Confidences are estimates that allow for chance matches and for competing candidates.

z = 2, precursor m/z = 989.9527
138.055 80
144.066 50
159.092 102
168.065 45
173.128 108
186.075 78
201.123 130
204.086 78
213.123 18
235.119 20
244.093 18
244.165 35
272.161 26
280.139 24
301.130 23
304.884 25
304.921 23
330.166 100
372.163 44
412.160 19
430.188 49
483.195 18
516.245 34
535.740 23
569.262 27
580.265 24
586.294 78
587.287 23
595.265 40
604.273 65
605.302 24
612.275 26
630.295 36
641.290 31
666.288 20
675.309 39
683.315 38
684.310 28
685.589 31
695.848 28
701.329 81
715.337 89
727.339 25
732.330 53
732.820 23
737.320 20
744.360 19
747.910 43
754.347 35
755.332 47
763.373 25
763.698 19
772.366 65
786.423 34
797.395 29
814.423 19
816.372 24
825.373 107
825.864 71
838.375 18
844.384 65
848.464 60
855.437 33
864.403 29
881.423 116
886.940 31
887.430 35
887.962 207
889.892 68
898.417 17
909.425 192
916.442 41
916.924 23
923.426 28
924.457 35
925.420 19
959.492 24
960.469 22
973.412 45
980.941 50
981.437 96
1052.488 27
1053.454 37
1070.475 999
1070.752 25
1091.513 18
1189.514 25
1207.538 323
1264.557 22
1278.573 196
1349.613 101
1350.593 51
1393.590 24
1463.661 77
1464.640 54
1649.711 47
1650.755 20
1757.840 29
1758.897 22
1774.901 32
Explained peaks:
* 430.188 = y4
* 586.294 = y5
* 715.337 = y6
* 844.384 = y7
* 973.412 = y8
* 1070.475 = y9
* 535.740 = y9++
* 1207.538 = y10
* 604.273 = y10++
* 1278.573 = y11
* 1349.613 = y12
* 675.309 = y12++
* 1463.661 = y13
* 732.330 = y13++
* 1649.711 = y14
* 825.373 = y14++
* 889.892 = y15++
* 201.123 = b2
* 330.166 = b3
* 516.245 = b4
* 630.295 = b5
* 701.329 = b6
* 772.366 = b7
* 909.425 = b8
* 1264.557 = b11
* 1393.590 = b12
* 244.093 = y2-H2O
* 569.262 = y5-NH3
* 1053.454 = y9-NH3
* 1189.514 = y10-H2O
* 595.265 = y10-H2O++
* 816.372 = y14-H2O++
* 612.275 = b5-H2O
* 683.315 = b6-H2O
* 684.310 = b6-NH3
* 754.347 = b7-H2O
* 755.332 = b7-NH3
* 173.128 = a2
* 881.423 = a8
* 980.941 = precursor-H2O++
* 981.437 = precursor-NH3++
* 235.119 = internal HP
* 280.139 = internal AAH
* 301.130 = internal WN
* 641.290 = internal PEEER
* 159.092 = imm(W)
Candidate: SLEWNAAHPEEERPANE (0.99)
PTMs: none
Molecular formula: C84H123N25O31
Calculated monoisotopic mass: 1977.8817 Da
Error: +4.6 ppm
Intensity explained: 68%
Backbone bonds with an ion: 12 of 16
Species: Hermetia illucens
Measured neutral mass: 1977.891 Da

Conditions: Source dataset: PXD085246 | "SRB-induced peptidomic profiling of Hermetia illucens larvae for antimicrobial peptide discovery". organism=Hermetia illucens. The sample: material: whole larvae; time: fifth-instar larvae, 24 h after challenge; treatment: untreated control; extract: 8 M urea lysate, ultrafiltration filtrate (peptides). No digest: the peptides were measured without adding a protease. MS/MS on Q Exactive HF-X, fragmentation by HCD.